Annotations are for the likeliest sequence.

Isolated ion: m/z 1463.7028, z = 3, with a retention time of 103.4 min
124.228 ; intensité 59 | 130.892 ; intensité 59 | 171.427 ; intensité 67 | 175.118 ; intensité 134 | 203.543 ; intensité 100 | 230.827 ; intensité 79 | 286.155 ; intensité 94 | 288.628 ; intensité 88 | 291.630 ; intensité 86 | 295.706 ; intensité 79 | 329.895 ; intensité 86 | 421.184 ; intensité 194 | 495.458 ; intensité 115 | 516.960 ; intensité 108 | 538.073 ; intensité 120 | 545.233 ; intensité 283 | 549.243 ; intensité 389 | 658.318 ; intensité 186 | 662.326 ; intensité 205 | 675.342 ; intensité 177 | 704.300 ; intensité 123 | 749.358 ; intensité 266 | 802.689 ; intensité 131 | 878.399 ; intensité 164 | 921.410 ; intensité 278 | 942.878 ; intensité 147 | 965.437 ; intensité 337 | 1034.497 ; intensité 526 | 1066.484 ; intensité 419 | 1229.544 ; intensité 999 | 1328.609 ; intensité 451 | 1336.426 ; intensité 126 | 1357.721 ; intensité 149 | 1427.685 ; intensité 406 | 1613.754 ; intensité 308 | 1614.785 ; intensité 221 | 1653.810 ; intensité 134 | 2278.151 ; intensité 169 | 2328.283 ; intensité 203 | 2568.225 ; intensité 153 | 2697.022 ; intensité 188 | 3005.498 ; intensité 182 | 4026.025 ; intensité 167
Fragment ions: 175.118 [y1], 421.184 [y3], 549.243 [y4], 662.326 [y5], 749.358 [y6], 878.399 [y7], 965.437 [y8], 1066.484 [y9], 1229.544 [y10], 1328.609 [y11], 1427.685 [y12], 1613.754 [y13], 675.342 [b6], 921.410 [b8], 1034.497 [b9], 1357.721 [b12], 545.233 [b5-NH3], 658.318 [b6-NH3], 286.155 [internal VW]
Sequence: QGYNVIMDIPLLFENELENTVDEVWVVYTSESIQMDR
ID confidence: 90%
Mods: none | Chemical formula: C195H298N46O65S2 | Calculated monoisotopic mass: 4388.0869 Da | Error: -0.1 ppm | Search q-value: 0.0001 | Protein: Dephospho-CoA kinase (coaE, P63830) | Location: 106-142 | Taxon: Staphylococcus aureus

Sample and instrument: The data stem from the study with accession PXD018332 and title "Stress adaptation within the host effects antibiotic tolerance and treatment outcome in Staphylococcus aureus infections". The material is from Staphylococcus aureus. Insoluble protein fraction digested with trypsin by microwave-assisted digestion (60°C, 30 min), dried, dissolved in 0.1% formic acid; nanoAcquity UPLC coupled to Q Exactive, HCD fragmentation. Recorded for this sample: extract: insoluble protein fraction, trypsin digest. The peptides come from proteins digested with trypsin. Instrument | Q Exactive.